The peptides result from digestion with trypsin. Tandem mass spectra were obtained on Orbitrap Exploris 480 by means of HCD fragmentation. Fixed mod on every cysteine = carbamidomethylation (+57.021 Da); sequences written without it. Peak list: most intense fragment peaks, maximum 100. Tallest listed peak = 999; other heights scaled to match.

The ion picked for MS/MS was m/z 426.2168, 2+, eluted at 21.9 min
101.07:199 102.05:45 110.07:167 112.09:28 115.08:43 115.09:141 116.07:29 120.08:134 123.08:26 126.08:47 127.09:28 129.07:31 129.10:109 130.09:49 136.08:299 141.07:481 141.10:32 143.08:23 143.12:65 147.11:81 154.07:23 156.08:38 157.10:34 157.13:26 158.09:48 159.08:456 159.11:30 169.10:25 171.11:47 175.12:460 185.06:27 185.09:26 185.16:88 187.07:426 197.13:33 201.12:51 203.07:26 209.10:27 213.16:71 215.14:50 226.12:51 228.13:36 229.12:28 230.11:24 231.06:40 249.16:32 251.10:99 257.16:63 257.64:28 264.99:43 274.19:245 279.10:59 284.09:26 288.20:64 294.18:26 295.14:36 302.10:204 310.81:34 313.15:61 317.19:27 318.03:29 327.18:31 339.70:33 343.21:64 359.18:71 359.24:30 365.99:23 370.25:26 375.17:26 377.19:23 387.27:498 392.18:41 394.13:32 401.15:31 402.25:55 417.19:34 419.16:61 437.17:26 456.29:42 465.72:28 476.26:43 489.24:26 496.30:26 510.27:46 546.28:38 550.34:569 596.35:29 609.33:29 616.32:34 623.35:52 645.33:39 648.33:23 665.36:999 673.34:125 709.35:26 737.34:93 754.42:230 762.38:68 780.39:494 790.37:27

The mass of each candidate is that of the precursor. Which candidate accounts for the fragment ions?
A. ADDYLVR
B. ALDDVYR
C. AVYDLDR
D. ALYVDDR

Pick A, ADDYLVR.

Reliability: very high
Assignments:
* 175.12 = y1
* 274.19 = y2
* 387.27 = y3
* 550.34 = y4
* 665.36 = y5
* 780.39 = y6
* 187.07 = b2
* 302.10 = b3
* 158.09 = y1-NH3
* 257.16 = y2-NH3
* 370.25 = y3-NH3
* 648.33 = y5-NH3
* 762.38 = y6-H2O
* 284.09 = b3-H2O
* 159.08 = a2
* 185.16 = internal LV-CO
* 203.07 = internal DD-CO
* 213.16 = internal LV
* 231.06 = internal DD
* 251.10 = internal DY-CO
* 279.10 = internal DY
* 392.18 = internal DYL
* 394.13 = internal DDY
* 112.09 = imm(R-NH3)
* 136.08 = imm(Y)